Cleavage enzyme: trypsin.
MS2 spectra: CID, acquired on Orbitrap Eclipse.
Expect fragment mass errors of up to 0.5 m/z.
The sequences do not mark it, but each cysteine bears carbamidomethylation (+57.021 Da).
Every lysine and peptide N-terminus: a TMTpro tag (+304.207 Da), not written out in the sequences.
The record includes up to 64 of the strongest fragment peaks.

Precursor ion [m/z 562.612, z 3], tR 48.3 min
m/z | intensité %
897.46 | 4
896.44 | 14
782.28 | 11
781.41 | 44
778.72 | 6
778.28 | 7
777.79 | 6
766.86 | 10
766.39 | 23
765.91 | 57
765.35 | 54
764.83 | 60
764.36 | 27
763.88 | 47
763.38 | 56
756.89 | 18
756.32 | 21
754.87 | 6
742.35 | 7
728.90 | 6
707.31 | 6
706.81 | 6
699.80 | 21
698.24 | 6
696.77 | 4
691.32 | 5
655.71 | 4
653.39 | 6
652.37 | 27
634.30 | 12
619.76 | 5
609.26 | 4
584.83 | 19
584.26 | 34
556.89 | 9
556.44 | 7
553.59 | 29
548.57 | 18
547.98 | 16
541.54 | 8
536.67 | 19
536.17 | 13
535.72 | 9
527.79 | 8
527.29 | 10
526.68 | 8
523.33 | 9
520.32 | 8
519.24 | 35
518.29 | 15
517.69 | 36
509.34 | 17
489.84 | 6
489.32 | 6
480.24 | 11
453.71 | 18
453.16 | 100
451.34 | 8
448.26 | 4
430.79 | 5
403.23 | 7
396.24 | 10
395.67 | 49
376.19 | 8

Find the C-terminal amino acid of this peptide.
That is arginine (R).

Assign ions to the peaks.
376.19 is b1, 395.67 is y6++, 448.26 is y3, 453.16 is y7++, 517.69 is y8++, 519.24 is y4, 520.32 is y4 iso1, 523.33 is b2, 526.68 is b6++, 556.89 is parent-H2O+++, 584.26 is b7++, 619.76 is b8++, 634.30 is y5, 652.37 is b3, 653.39 is b3 iso1, 655.71 is y10++, 699.80 is b9++, 756.32 is b10++, 763.38 is b4-H2O, 781.41 is b4, 782.28 is b4 iso1, 896.44 is b5, 897.46 is b5 iso1

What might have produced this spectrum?
#1 AFEEDRDACLR	99%

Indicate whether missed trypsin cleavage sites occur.
Total missed: 1 (after R6).

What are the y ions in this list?
y3, y4, y5, y6, y7, y8 and y10.

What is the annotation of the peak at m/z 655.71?
Ion: y10++. m/z: 655.71. Corresponds to the last 10 residues (FEEDRDACLR), charge 2+.

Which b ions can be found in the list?
b1, b2, b3, b4, b5, b6, b7, b8, b9 and b10.